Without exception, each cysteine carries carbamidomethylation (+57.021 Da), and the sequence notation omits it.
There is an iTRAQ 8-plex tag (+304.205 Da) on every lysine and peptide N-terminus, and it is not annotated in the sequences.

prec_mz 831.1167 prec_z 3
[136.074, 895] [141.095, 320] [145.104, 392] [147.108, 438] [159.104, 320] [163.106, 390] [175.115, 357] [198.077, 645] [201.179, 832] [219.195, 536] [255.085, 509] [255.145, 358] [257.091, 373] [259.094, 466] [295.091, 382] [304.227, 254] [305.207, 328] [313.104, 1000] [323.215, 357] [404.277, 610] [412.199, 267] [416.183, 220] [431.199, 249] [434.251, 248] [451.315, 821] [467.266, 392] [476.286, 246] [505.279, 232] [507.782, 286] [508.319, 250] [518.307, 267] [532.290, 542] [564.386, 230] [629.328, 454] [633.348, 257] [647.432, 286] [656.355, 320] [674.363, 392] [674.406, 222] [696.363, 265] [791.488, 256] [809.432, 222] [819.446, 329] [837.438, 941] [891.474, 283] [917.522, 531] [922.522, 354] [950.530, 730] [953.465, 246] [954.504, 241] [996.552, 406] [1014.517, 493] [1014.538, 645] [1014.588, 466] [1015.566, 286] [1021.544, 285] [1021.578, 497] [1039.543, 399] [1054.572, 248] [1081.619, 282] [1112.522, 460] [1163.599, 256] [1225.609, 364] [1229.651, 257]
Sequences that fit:
#1 GGGPTYLAIQSQPPGSVMGTLR (probable, 90%)
Modified residues: only the fixed ones
Formula: C102[13C]7H179N30[15N]O33S
Monoisotopic mass: 2490.3207 Da
Matched intensity: 20%
Backbone bonds with an ion: 6 of 21
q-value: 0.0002
Precursor neutral mass: 2490.328 Da
Order not shown by the fragments: G1-G3, P4-Y6, I9-Q10, S11-Q12, P13-R22
Ions assigned: 1014.538 = y10; 507.782 = y10²⁺; 1229.651 = y12; 476.286 = b3; 837.438 = b6; 950.530 = b7; 1021.578 = b8; 996.552 = y10-H2O; 819.446 = b6-H2O; 136.074 = Y immonium

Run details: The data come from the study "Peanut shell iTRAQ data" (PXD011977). Sample organism: Arachis hypogaea. Conditions of this sample: run type: fraction series; material: shell; extract: high-pH reversed-phase peptide fraction; itraq channels: mixed treatment conditions. The enzyme used for digestion was trypsin. Instrument used: TripleTOF 5600.